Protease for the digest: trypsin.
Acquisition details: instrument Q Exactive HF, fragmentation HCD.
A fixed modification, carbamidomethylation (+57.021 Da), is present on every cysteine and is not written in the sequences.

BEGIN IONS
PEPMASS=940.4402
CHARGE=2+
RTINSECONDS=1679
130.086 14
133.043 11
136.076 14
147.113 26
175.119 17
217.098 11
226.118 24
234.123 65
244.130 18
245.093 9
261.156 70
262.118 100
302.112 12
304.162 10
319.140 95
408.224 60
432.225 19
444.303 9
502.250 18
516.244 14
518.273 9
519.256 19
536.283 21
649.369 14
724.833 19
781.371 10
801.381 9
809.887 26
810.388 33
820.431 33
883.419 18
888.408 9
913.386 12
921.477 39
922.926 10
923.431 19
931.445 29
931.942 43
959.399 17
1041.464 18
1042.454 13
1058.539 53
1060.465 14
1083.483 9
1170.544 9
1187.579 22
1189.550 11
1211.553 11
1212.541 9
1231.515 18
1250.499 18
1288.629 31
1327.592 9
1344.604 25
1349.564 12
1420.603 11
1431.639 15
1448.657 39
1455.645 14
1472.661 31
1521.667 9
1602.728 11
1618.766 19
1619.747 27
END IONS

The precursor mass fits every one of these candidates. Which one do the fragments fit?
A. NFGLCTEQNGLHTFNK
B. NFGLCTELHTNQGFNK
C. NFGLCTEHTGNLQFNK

C fits best.

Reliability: 0.99
Labelled peaks:
147.113	y1+
261.156	y2+
408.224	y3+
536.283	y4+
649.369	y5+
820.431	y7+
921.477	y8+
1058.539	y9+
1187.579	y10+
1288.629	y11+
1448.657	y12+
724.833	y12++
781.371	y13++
1618.766	y14+
809.887	y14++
883.419	y15++
262.118	b2+
319.140	b3+
432.225	b4+
959.399	b8+
1231.515	b11+
1344.604	b12+
1472.661	b13+
130.086	y1-NH3+
244.130	y2-NH3+
518.273	y4-H2O+
519.256	y4-NH3+
1170.544	y10-NH3+
1431.639	y12-NH3+
245.093	b2-NH3+
302.112	b3-NH3+
1455.645	b13-NH3+
234.123	a2+
133.043	immonium C(cam)
810.388	y14++ isotope